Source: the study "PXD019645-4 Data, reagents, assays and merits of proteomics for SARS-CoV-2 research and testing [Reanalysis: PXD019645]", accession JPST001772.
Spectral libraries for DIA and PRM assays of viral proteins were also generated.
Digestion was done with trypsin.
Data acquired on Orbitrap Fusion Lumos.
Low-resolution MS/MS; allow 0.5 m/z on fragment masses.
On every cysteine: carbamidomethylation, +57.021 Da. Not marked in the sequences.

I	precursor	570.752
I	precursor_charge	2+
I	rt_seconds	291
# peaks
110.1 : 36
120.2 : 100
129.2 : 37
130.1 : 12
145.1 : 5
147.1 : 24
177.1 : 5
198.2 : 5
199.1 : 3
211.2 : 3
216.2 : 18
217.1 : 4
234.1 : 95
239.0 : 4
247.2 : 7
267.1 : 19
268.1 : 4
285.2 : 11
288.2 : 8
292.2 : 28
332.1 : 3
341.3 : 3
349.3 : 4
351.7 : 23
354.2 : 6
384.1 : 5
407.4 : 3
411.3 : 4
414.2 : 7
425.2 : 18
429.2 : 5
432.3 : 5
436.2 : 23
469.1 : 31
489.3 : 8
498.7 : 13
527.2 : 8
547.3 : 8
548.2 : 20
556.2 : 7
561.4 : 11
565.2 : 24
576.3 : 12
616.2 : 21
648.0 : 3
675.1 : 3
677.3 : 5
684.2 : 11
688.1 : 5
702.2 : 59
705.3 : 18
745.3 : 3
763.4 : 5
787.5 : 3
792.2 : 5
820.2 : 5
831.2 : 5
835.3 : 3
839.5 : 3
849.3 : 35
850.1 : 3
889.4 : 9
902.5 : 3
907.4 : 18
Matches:
#1 SGFFHESDSK: 99%
PTMs: none | Formula: C50H69N13O18 | Backbone bonds with an ion: 9 of 9 | Order not fixed by the main ion series: none
Explained peaks: 110.1 (Imm-H), 120.2 (Imm-F), 129.2 (y1-H2O), 145.1 (b2), 147.1 (y1), 216.2 (y2-H2O), 234.1 (y2), 292.2 (b3), 332.1 (y3-NH3), 349.3 (y3), 351.7 (y6++), 411.3 (a4), 425.2 (y7++), 436.2 (y4), 498.7 (y8++), 527.2 (y9++), 547.3 (y5-H2O), 548.2 (y5-NH3), 565.2 (y5), 576.3 (b5), 677.3 (a6), 684.2 (y6-H2O), 702.2 (y6), 705.3 (b6), 792.2 (b7), 849.3 (y7), 850.1 (y7 isotope), 889.4 (b8-H2O), 907.4 (b8)